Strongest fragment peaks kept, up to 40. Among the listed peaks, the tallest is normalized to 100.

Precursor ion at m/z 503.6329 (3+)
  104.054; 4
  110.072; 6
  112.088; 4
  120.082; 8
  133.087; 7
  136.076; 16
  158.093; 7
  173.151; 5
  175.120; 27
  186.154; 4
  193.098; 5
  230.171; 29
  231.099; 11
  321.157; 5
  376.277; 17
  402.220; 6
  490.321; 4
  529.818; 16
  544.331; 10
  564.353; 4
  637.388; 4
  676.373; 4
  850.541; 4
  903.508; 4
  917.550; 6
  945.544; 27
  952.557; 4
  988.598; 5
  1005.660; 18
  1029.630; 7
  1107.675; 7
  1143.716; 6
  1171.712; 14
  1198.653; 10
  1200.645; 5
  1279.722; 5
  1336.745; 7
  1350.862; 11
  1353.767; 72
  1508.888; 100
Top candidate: (+229.16)-GDK(+229.16)GELLYR 99%
Modified residues: a TMT 6/10/11-plex tag on the N-terminus and a TMT 6/10/11-plex tag on K3
Formula: C62[13C]8H115N15[15N]2O19
Error: +0.3 ppm
Share of listed intensity explained: 56%
Bond coverage: 5 of 8
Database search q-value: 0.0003
Source protein: Citrate synthase (cisY, Q0K8G2)
Residues: 66-74
Taxon: Cupriavidus necator
Peptide ends: one end was not made by the enzyme
Order not fixed by the main ion series: G1-D2, K3-E5
Fragment assignments:
  104.054; 4 [none]
  110.072; 6 [none]
  112.088; 4 [Imm-R-NH3]
  120.082; 8 [none]
  133.087; 7 [none]
  136.076; 16 [Imm-Y]
  158.093; 7 [y1-NH3]
  173.151; 5 [none]
  175.120; 27 [y1]
  186.154; 4 [none]
  193.098; 5 [none]
  230.171; 29 [tag ion]
  231.099; 11 [none]
  321.157; 5 [y2-NH3]
  376.277; 17 [none]
  402.220; 6 [b2]
  490.321; 4 [none]
  529.818; 16 [b6 2+]
  544.331; 10 [internal K(+229.16)GE]
  564.353; 4 [y4]
  637.388; 4 [none]
  676.373; 4 [y5-NH3]
  850.541; 4 [none]
  903.508; 4 [none]
  917.550; 6 [a5]
  945.544; 27 [b5]
  952.557; 4 [none]
  988.598; 5 [none]
  1005.660; 18 [none]
  1029.630; 7 [none]
  1107.675; 7 [y7]
  1143.716; 6 [a7]
  1171.712; 14 [b7]
  1198.653; 10 [none]
  1200.645; 5 [none]
  1279.722; 5 [none]
  1336.745; 7 [none]
  1350.862; 11 [none]
  1353.767; 72 [none]
  1508.888; 100 [parent]

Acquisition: This one is from Cupriavidus necator H16. Digest: trypsin. MS instrument: Q Exactive. Charge deconvolution was applied to those fragments whose charge was readable.